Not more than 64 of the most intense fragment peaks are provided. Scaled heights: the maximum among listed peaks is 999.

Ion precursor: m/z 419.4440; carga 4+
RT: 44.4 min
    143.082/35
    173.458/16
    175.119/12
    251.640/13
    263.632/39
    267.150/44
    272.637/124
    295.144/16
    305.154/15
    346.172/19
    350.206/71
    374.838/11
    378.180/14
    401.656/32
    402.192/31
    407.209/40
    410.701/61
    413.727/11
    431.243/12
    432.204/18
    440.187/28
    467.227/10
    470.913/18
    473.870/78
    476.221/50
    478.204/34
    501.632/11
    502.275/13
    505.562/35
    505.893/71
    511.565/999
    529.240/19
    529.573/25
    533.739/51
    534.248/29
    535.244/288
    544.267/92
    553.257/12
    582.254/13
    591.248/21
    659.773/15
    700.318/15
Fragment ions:
476.221: y7++
533.739: y8++
591.248: y9++
659.773: y10++
440.187: y10+++
473.870: y11+++
511.565: y12+++
535.244: y13+++
143.082: b2
305.154: b6++
374.838: b10+++
467.227: LTHN[Deamidated] internal
Shortlist:
#1 AALTHN[Deamidated]DNHFNYEK (very likely)
Molecular formula: C73H103N21O25
Mass error: +2.1 ppm
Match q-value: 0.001
From protein: Beta-chimaerin (Chn2, Q80XD1)
Residues: 64-77
Order taken from the database: N8-F10, N11-K14

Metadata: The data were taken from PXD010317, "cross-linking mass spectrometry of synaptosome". The origin of the sample is Mus musculus. Recorded for this sample: run type: fraction series; strain: C57BL/6; material: cerebellum; extract: synaptosome fraction; treatment: DSSO cross-linking; fraction: SCX fraction 17. The digesting enzyme was trypsin. Fragmentation by CID; spectra measured on LTQ Orbitrap Elite.